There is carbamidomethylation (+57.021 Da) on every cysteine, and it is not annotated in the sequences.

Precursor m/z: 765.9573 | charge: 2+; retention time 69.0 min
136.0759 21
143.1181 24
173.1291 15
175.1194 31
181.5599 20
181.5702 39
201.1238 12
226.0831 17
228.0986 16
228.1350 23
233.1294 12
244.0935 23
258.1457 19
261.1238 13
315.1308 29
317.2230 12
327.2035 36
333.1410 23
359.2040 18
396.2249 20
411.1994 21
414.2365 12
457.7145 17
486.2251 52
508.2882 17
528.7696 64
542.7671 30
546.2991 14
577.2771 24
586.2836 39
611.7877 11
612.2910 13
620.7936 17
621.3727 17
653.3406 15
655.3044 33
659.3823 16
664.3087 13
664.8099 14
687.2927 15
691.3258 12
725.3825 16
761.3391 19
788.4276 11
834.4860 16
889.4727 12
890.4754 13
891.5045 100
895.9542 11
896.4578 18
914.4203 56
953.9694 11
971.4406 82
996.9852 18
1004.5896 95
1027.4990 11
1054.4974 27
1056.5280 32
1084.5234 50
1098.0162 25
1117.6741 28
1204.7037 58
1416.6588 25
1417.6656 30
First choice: VGK(+42.01)SILGNVIK(+42.01)YR
Reliability: 90%
Formula: C70H119N19O19; Matched intensity: 29%; Backbone bonds with an ion: 8 of 12; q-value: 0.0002; Source protein: Poly(A) RNA polymerase protein 1 (TRF5, P48561); Protein positions: 467-479
Peak labels: 891.5045: y7, 1004.5896: y8, 1204.7037: y10, 327.2035: b3, 175.1194: y1, 1117.6741: y9, 143.1181: imm K(ac), 136.0759: imm Y, 396.2249: b4-H2O, 621.3727: y4, 508.2882: y3, 834.4860: y6, 414.2365: b4

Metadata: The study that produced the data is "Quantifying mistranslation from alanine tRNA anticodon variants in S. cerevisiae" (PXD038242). The material is from Saccharomyces cerevisiae. Sample conditions: material: cells; medium: medium lacking leucine and uracil. Digestion protease: trypsin. These are HCD spectra acquired on Orbitrap Eclipse.